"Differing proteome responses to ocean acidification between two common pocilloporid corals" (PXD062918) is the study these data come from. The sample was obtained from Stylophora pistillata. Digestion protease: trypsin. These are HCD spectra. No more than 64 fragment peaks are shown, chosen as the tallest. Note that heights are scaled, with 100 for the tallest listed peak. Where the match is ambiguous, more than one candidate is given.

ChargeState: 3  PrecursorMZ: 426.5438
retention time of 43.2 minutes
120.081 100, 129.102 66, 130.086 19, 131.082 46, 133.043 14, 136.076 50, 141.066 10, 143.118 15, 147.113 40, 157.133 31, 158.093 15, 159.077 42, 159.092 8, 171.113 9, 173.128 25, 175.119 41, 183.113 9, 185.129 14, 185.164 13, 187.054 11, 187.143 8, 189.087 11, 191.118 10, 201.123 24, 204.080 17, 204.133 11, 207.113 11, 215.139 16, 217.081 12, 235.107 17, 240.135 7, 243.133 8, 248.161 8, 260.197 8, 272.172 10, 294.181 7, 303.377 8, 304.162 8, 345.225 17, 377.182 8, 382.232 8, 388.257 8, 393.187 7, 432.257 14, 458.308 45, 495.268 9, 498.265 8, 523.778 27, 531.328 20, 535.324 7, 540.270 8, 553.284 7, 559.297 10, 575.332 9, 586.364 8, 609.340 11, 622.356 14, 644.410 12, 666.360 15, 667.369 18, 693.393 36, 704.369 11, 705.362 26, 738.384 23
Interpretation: C(+57.02)AGSEEIVKER
Estimated probability: 99%
PTMs: carbamidomethylation on C1
Elemental formula: C51H88N16O20S
Monoisotopic mass: 1276.6082 Da
Mass error: +1.1 ppm
Share of listed intensity explained: 16%
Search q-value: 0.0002
From protein: Spectrin alpha chain, non-erythrocytic 1 (Sptan1, A0A2B4S4N9)
Protein positions: 1686-1696
Taxon: Stylophora pistillata
Precursor neutral mass: 1276.610 Da
Order not shown by the fragments: S4-E6
Labelled peaks: 133.043 is a1, 158.093 is y1-NH3, 175.119 is y1, 204.080 is a2, 304.162 is y2, 432.257 is y3, 495.268 is y8²⁺, 523.778 is y9²⁺, 531.328 is y4, 559.297 is y10²⁺, 644.410 is y5